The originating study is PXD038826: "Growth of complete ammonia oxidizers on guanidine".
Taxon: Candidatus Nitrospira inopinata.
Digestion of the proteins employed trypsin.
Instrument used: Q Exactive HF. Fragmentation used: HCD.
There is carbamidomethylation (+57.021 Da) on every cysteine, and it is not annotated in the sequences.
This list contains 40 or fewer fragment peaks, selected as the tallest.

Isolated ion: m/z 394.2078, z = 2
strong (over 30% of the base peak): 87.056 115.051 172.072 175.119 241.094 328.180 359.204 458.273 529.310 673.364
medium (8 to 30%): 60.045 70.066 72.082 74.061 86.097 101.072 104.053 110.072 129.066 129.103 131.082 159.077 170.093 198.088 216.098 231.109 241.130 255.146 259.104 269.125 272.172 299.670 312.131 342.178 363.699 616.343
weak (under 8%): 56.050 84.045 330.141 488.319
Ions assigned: 175.119 is y1 +R, 272.172 is y2 +P, 359.204 is y3 +S, 458.273 is y4 +V, 529.310 is y5 +A, 616.343 is y6 +S, 673.364 is y7 +G, 115.051 is b1 +(+43.01)-A, 172.072 is b2 +G, 259.104 is b3 +S, 330.141 is b4 +A, 255.146 is y2-NH3, 342.178 is y3-NH3, 299.670 is y6-H2O 2+, 328.180 is y7-H2O 2+, 241.094 is b3-H2O, 312.131 is b4-H2O, 87.056 is a1, 231.109 is a3, 131.082 is int SA-CO, 159.077 is int SA, 198.088 is int GSA-H2O, 216.098 is int GSA, 60.045 is imm. S, 70.066 is imm. P, 72.082 is imm. V
Assignment: (+43.01)-AGSAVSPR
P(correct): 90%
Calculated mass: 786.3984 Da; Mass error: +3.3 ppm; Bonds covered: 7 of 7; From protein: Transketolase (tktA, A0A0S4KS21); Protein's organism: Candidatus Nitrospira; Stretches of unproven order: none